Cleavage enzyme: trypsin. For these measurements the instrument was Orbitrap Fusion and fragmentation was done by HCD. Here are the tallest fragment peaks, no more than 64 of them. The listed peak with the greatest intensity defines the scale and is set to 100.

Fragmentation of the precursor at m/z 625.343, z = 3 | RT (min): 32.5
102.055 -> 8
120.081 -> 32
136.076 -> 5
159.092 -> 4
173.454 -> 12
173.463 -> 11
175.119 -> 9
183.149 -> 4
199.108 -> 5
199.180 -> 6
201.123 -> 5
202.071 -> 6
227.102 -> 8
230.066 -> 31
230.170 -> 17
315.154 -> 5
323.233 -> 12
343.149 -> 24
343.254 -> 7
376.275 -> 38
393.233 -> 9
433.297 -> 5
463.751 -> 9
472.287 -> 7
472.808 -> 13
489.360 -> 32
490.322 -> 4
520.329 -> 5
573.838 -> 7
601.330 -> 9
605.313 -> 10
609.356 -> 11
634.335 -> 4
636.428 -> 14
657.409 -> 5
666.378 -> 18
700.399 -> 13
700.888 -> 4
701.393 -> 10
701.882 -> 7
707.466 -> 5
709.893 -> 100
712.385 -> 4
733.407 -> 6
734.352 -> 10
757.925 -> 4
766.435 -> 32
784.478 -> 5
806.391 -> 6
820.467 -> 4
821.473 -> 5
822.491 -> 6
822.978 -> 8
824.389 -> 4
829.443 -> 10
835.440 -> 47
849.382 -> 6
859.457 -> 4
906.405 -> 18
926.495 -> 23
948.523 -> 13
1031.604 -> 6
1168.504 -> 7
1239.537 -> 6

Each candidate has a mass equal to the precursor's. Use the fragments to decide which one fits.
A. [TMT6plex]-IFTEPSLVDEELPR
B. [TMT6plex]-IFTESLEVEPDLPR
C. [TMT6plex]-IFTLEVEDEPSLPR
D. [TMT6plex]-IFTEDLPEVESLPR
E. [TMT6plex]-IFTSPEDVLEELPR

Candidate D. Number of matched b and y ions: 3 for A, 3 for B, 4 for C, 11 for D and 3 for E.

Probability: 99%
Peak annotations:
102.055 → Imm-E
120.081 → Imm-F
175.119 → y1
230.170 → whole tag
343.254 → b1
463.751 → y8²⁺
472.287 → y4
490.322 → b2
601.330 → y5
700.399 → y6
829.443 → y7
835.440 → b5
926.495 → y8
948.523 → b6